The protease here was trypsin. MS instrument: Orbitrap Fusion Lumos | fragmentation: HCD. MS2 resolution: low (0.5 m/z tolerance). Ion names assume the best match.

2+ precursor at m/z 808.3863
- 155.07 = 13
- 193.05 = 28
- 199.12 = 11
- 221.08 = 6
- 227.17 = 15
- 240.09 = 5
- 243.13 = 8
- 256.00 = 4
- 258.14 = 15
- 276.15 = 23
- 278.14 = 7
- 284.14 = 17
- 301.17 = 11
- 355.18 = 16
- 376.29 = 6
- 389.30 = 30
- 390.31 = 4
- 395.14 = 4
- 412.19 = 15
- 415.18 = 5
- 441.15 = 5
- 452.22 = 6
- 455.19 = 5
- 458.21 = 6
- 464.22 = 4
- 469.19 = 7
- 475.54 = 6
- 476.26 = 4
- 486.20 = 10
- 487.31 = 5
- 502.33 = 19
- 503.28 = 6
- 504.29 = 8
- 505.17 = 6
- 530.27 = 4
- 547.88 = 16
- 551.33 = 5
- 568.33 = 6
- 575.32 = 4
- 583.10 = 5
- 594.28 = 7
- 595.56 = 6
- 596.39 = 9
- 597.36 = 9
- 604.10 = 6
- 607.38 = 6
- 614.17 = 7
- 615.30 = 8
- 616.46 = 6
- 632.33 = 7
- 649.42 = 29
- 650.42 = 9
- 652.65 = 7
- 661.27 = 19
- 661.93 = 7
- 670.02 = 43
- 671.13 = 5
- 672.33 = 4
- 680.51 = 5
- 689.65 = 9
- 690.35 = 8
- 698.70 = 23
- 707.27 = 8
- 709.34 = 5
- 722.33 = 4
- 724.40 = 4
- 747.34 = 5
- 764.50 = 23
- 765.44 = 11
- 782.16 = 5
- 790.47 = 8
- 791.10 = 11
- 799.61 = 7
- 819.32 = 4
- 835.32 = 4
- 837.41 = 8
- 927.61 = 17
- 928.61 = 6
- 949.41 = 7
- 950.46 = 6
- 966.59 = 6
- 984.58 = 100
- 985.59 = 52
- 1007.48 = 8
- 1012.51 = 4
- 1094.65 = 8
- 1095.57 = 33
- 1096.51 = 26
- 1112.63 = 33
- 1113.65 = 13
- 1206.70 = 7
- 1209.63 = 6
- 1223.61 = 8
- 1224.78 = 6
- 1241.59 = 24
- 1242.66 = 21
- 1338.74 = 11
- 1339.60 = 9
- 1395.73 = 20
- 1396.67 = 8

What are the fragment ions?
193.05 → a2
221.08 → b2
258.14 → y2-H2O
276.15 → y2
278.14 → b3
389.30 → y3
390.31 → y3 isotope
476.26 → a5
486.20 → b5-H2O
502.33 → y4
503.28 → y4 isotope
504.29 → b5
547.88 → y9-H2O++
615.30 → b6-NH3
632.33 → b6
649.42 → y5
650.42 → y5 isotope
670.02 → y11++
698.70 → y12++
764.50 → y6
765.44 → y6 isotope
835.32 → b8-NH3
927.61 → y7
928.61 → y7 isotope
949.41 → b9-H2O
966.59 → y8-H2O
984.58 → y8
985.59 → y8 isotope
1094.65 → y9-H2O
1095.57 → y9-NH3
1112.63 → y9
1113.65 → y9 isotope
1209.63 → b11-H2O
1223.61 → y10-H2O
1224.78 → y10-H2O isotope
1241.59 → y10
1242.66 → y10 isotope
1338.74 → y11
1339.60 → y11 isotope
1395.73 → y12
1396.67 → y12 isotope

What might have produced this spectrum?
GYGPEQGYDFLLEK (prob. 0.99)

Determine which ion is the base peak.
Peak at m/z 984.58, assigned y8: the last 8 residues (GYDFLLEK), charge 1+.